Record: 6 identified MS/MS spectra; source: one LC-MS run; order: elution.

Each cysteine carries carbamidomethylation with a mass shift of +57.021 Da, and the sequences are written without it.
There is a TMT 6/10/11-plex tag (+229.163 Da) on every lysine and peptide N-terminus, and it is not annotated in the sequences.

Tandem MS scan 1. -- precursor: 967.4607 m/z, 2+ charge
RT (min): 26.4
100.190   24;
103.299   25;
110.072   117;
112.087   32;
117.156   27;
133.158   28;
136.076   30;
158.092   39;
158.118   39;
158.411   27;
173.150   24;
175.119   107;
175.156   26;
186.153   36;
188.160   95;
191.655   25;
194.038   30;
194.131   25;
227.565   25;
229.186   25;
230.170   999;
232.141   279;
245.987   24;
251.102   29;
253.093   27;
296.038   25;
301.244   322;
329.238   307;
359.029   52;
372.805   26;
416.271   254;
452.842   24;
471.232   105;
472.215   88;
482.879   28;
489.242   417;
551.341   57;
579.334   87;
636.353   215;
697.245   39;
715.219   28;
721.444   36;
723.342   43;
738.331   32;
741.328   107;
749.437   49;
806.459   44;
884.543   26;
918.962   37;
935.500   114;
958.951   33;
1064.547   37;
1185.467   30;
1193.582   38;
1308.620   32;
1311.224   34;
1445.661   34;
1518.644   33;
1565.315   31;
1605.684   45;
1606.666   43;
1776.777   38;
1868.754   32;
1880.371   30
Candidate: VSYGIGEEEHDQEGR
Confidence in the match: firm
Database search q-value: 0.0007
Fragment assignments: 230.170 (cleaved tag), 489.242 (y(4)), 301.244 (a(1)), 329.238 (b(1)), 232.141 (y(2)), 416.271 (b(2)), 636.353 (b(4)), 110.072 (Imm-H), 935.500 (b(7)), 175.119 (y(1)), 741.328 (y(6)), 471.232 (y(4)-H2O), 472.215 (y(4)-NH3), 579.334 (b(3)), 551.341 (a(3)), 749.437 (b(5)), 1605.684 (y(14)), 806.459 (b(6)), 723.342 (b(11)++), 158.092 (y(1)-NH3), 1193.582 (b(9)), 1064.547 (b(8)), 721.444 (a(5)), 1445.661 (b(11)), 958.951 (p-NH3++), 1518.644 (y(13)), 112.087 (Imm-R-NH3), 136.076 (Imm-Y), 1185.467 (y(10)), 251.102 (internal SY), 253.093 (internal HD)

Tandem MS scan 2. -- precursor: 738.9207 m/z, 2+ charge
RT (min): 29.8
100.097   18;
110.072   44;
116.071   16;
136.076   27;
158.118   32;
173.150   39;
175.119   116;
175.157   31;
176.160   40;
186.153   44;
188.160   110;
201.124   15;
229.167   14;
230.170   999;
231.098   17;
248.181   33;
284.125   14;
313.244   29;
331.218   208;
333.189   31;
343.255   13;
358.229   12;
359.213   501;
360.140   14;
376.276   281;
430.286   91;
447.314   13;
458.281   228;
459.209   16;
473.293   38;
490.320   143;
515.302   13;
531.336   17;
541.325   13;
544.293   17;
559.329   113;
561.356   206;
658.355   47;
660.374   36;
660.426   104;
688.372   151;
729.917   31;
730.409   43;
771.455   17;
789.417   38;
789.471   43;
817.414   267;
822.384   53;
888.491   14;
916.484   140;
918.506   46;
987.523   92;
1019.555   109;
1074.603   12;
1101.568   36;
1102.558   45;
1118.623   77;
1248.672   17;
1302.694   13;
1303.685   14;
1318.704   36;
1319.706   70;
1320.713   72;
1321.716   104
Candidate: EVTEEVANK
Confidence in the match: firm
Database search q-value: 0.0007
Fragment assignments: 230.170 (cleaved tag), 359.213 (b(1)), 376.276 (y(1)), 817.414 (b(5)), 458.281 (b(2)), 331.218 (a(1)), 561.356 (y(3)), 688.372 (b(4)), 490.320 (y(2)), 916.484 (b(6)), 559.329 (b(3)), 1019.555 (y(7)), 660.426 (y(4)), 987.523 (b(7)), 430.286 (a(2)), 1118.623 (y(8)), 918.506 (y(6)), 730.409 (p-NH3++), 789.471 (y(5)), 473.293 (y(2)-NH3), 789.417 (a(5)), 1101.568 (b(8)), 660.374 (a(4)), 729.917 (p-H2O++), 771.455 (y(5)-H2O), 531.336 (a(3)), 231.098 (internal TE), 459.209 (internal VTEE), 201.124 (internal VT), 888.491 (a(6)), 360.140 (internal TEE)

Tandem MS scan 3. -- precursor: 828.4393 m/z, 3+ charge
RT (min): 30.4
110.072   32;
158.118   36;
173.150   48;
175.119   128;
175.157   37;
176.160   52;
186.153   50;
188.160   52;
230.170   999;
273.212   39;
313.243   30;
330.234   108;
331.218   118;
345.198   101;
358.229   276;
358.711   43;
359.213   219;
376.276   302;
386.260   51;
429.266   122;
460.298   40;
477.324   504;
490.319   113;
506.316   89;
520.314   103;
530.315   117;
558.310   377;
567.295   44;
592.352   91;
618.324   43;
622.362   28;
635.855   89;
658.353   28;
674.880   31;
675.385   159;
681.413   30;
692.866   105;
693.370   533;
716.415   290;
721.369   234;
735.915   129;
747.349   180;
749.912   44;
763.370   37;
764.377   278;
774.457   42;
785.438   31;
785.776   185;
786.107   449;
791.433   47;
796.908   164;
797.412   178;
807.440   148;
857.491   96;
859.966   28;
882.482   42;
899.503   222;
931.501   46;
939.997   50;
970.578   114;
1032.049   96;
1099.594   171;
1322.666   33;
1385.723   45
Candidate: QAEPEKEDIM(+15.99)VM(+15.99)DTK
Confidence in the match: firm
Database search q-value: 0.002
Fragment assignments: 230.170 (cleaved tag), 693.370 (b(8)++), 477.324 (y(2)), 558.310 (b(3)), 376.276 (y(1)), 358.229 (b(1)), 721.369 (y(4)-H2O), 675.385 (y(4)-CH4SO), 429.266 (b(2)), 530.315 (a(3)), 330.234 (a(1)), 592.352 (y(3)), 635.855 (b(7)++), 1385.723 (b(8)), 749.912 (b(9)++), 774.457 (y(5)-CH4SO), 460.298 (y(2)-NH3)

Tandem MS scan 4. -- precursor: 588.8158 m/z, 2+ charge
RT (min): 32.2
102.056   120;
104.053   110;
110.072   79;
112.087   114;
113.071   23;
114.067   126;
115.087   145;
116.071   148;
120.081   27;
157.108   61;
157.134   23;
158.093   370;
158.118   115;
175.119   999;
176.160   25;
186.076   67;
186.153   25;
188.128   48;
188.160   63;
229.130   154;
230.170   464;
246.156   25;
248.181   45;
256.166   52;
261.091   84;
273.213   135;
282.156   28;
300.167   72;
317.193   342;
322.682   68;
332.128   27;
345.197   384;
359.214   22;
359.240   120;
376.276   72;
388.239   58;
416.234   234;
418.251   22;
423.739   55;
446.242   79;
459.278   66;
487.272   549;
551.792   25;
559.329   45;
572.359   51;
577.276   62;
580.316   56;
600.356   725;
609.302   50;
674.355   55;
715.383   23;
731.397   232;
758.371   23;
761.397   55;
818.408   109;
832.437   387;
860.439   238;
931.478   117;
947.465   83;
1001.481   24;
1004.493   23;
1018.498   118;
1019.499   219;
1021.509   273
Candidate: DAALMEAAR
Confidence in the match: firm
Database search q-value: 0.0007
Fragment assignments: 175.119 (y(1)), 600.356 (b(4)), 487.272 (b(3)), 230.170 (cleaved tag), 832.437 (y(8)), 345.197 (b(1)), 158.093 (y(1)-NH3), 317.193 (y(3)), 860.439 (b(6)), 416.234 (b(2)), 731.397 (b(5)), 229.130 (y(2)-NH3), 102.056 (Imm-E), 931.478 (b(7)), 112.087 (Imm-R-NH3), 104.053 (Imm-M), 261.091 (internal ME), 300.167 (y(3)-NH3), 459.278 (a(3)), 577.276 (y(5)), 157.108 (y(1)-H2O), 388.239 (a(2)), 761.397 (y(7)), 256.166 (internal AAL), 572.359 (a(4)), 332.128 (internal MEA), 246.156 (y(2))

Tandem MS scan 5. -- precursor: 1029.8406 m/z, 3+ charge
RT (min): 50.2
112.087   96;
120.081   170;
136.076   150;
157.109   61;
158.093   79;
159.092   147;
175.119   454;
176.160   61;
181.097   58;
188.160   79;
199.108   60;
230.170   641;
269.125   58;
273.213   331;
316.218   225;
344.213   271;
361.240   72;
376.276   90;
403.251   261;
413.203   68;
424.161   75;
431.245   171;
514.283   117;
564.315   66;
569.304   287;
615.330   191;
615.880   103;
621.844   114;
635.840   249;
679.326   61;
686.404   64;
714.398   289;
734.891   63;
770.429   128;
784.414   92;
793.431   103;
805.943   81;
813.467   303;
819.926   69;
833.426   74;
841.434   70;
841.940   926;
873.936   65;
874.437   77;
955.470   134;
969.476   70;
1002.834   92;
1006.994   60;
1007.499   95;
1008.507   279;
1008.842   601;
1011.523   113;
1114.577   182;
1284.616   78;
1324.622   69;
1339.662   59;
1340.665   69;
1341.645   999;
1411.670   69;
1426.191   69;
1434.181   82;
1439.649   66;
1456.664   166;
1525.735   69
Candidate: NSM(+15.99)TVVWDRPTVDGGSEINGYFLER
Confidence in the match: good
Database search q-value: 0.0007
Fragment assignments: 1341.645 (y(12)), 230.170 (cleaved tag), 1008.842 (p-CH4SO+++ isotope), 175.119 (y(1)), 813.467 (b(6)-CH4SO), 714.398 (b(5)-CH4SO), 1008.507 (p-CH4SO+++), 344.213 (b(1)), 403.251 (a(2)), 316.218 (a(1)), 615.330 (b(4)-CH4SO), 1114.577 (b(8)-CH4SO), 431.245 (b(2)), 120.081 (Imm-F), 1456.664 (y(13)), 136.076 (Imm-Y), 159.092 (Imm-W), 955.470 (y(17)++), 514.283 (b(3)-CH4SO), 1011.523 (y(8)), 112.087 (Imm-R-NH3), 158.093 (y(1)-NH3), 1284.616 (y(11)), 874.437 (b(13)++ isotope), 1324.622 (y(12)-NH3), 413.203 (internal PTVD), 564.315 (y(4)), 1439.649 (y(13)-NH3), 873.936 (b(13)++), 157.109 (y(1)-H2O), 679.326 (b(4))

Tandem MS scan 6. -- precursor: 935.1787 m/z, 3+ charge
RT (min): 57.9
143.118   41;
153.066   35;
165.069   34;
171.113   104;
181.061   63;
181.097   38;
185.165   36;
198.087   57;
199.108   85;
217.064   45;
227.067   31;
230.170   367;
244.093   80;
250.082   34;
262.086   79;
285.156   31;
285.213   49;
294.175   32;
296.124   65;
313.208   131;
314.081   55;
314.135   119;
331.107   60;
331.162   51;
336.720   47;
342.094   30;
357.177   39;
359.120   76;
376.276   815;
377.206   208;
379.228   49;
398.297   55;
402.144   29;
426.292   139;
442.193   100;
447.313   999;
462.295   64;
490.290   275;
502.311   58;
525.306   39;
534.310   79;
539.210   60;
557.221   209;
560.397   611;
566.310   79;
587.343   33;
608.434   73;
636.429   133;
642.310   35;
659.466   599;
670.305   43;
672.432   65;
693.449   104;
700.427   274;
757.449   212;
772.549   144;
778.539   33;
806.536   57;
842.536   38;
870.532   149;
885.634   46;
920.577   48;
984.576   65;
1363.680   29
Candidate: M(+15.99)LPIGLNM(+15.99)CAPTDQDLIVLAK
Confidence in the match: firm
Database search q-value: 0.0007
Fragment assignments: 447.313 (y(2)), 376.276 (y(1)), 560.397 (y(3)), 659.466 (y(4)), 230.170 (cleaved tag), 490.290 (b(2)), 700.427 (b(4)), 757.449 (b(5)), 557.221 (internal PTDQD), 377.206 (b(1)), 870.532 (b(6)), 772.549 (y(5)), 426.292 (b(2)-CH4SO), 636.429 (b(4)-CH4SO), 314.135 (internal PTD), 693.449 (b(5)-CH4SO), 171.113 (internal IG), 442.193 (internal PTDQ), 199.108 (internal PT), 244.093 (internal DQ), 262.086 (internal NM(+15.99)), 359.120 (internal DQD), 672.432 (a(4)), 296.124 (internal PTD-H2O), 984.576 (b(7)), 462.295 (a(2)), 806.536 (b(6)-CH4SO), 920.577 (b(7)-CH4SO), 885.634 (y(6)), 670.305 (internal PTDQDL), 143.118 (internal IG-CO), 357.177 (internal QDL), 842.536 (a(6)), 181.097 (internal PT-H2O), 587.343 (b(3)), 285.156 (internal GLN)

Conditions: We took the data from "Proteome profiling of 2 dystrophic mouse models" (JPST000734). The sample was obtained from Mus musculus. Experimental condition: strain: C57BL/6 background; material: tibialis anterior muscle; health: mixed: healthy and Duchenne muscular dystrophy models; time: 80 weeks of age; multiplexed genotypes: wild type, mdx, mdx52 (3 mice each); fraction: IEF fraction 31. The peptides come from proteins digested with trypsin. Tandem mass spectra were obtained on Q Exactive by means of HCD fragmentation.